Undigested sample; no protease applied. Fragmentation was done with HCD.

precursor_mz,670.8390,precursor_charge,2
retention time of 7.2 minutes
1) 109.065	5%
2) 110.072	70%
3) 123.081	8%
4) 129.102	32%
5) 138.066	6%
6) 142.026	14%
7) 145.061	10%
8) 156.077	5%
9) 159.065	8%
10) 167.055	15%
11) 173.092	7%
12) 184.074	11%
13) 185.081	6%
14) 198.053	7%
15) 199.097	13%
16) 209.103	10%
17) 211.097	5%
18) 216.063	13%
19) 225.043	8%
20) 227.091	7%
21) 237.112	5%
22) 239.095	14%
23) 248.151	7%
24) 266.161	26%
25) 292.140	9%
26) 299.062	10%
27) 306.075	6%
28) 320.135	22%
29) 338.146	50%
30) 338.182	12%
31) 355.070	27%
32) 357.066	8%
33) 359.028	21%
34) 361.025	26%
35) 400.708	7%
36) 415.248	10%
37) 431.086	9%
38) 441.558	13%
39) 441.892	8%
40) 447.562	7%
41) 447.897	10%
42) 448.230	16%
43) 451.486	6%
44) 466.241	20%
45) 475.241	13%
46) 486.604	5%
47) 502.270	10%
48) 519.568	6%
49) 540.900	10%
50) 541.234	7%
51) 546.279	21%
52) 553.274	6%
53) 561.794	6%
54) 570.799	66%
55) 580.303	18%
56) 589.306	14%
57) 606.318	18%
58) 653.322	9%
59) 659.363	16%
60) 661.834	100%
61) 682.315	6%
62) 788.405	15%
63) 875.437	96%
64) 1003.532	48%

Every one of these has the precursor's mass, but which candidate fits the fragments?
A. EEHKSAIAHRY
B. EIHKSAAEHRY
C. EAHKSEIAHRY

The peptide is EAHKSEIAHRY (C). Matched b and y ion counts: 7 for A, 4 for B and 15 for C.

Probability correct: 99%
Marked peaks: 338.182: y2, 475.241: y3, 546.279: y4, 659.363: y5, 788.405: y6, 875.437: y7, 1003.532: y8, 502.270: y8 2+, 570.799: y9 2+, 606.318: y10 2+, 338.146: b3, 466.241: b4, 553.274: b5, 682.315: b6, 580.303: b10 2+, 561.794: y9-H2O 2+, 320.135: b3-H2O, 448.230: b4-H2O, 173.092: a2, 661.834: precursor-H2O 2+, 209.103: int. AH, 266.161: int. HK, 110.072: imm(H)